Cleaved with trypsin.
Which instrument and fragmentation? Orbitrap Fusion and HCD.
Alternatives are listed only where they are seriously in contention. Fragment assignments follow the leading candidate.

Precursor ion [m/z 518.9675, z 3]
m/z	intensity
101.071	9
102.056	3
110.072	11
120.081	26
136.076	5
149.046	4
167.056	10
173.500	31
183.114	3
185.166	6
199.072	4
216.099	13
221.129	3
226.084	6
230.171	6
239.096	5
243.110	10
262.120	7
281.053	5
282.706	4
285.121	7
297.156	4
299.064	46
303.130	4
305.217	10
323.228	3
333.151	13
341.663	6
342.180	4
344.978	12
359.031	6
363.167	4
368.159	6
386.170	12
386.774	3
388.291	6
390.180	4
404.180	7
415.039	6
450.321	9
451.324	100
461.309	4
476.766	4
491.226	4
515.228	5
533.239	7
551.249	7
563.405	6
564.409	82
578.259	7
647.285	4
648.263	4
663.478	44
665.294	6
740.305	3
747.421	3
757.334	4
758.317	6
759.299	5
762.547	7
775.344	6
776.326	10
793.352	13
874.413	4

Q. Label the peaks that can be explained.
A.
mz,ion
451.324,y1
564.409,y2
282.706,y2++
663.478,y3
762.547,y4
216.099,b2
303.130,b3
404.180,b4
551.249,b5
665.294,b6
793.352,b7
199.072,b2-NH3
285.121,b3-H2O
386.170,b4-H2O
533.239,b5-H2O
647.285,b6-H2O
648.263,b6-NH3
775.344,b7-H2O
776.326,b7-NH3
874.413,b8-H2O
243.110,internal-NQ
262.120,internal-FN
342.180,internal-NQV
363.167,internal-TFN
390.180,internal-FNQ
491.226,internal-TFNQ
101.071,Imm-Q
120.081,Imm-F
305.217,whole tag

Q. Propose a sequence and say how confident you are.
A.
#1 TNSTFNQVVLK(tmtpro) (confidence 0.99)

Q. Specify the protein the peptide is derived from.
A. Large ribosomal subunit protein eL18 (Rpl18, P35980), residues 39 to 49.

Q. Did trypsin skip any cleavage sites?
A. None.

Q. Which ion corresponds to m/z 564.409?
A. Ion y2 is the peak at m/z 564.409: the last 2 residues (LK), charge 1+.

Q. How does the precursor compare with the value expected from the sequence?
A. m/z calculated: 518.9652. Resulting error: +4.4 ppm.